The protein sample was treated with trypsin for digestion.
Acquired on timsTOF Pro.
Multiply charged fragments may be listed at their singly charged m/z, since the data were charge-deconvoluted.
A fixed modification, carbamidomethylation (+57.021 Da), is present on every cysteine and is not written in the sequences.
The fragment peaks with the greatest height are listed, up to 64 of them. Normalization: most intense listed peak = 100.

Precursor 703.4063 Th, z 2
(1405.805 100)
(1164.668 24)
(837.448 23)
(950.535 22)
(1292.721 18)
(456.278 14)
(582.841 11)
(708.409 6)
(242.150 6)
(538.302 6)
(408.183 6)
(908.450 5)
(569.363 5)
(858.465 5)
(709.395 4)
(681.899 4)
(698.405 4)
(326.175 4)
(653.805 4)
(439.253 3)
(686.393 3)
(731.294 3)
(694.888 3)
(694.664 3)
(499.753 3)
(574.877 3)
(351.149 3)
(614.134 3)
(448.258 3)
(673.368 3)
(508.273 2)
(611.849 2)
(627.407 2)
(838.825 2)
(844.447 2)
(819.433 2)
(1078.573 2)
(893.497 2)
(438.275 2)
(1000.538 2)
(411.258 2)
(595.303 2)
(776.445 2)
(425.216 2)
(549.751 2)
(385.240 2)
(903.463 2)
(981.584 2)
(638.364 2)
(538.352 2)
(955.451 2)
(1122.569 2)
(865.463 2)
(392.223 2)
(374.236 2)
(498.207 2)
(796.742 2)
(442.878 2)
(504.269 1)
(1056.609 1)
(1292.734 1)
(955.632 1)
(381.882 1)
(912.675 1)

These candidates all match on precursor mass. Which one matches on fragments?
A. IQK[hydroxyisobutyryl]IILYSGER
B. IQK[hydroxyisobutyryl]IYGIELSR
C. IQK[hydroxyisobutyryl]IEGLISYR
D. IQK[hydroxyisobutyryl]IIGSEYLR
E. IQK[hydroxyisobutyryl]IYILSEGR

Candidate C: IQK[hydroxyisobutyryl]IEGLISYR. b and y ions matched to peaks: 8 for A, 9 for B, 13 for C, 8 for D and 8 for E.

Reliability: 90%
Explained peaks: 242.15 -> b2; 408.18 -> y3-NH3; 425.22 -> y3; 438.28 -> b3-H2O; 439.25 -> b3-NH3; 456.28 -> b3; 538.30 -> y4; 569.36 -> b4; 582.84 -> y9++; 694.89 -> prec-NH3++; 698.41 -> b5; 708.41 -> y6; 819.43 -> y7-H2O; 837.45 -> y7; 950.54 -> y8; 981.58 -> b8; 1164.67 -> y9; 1292.72 -> y10; 1405.81 -> prec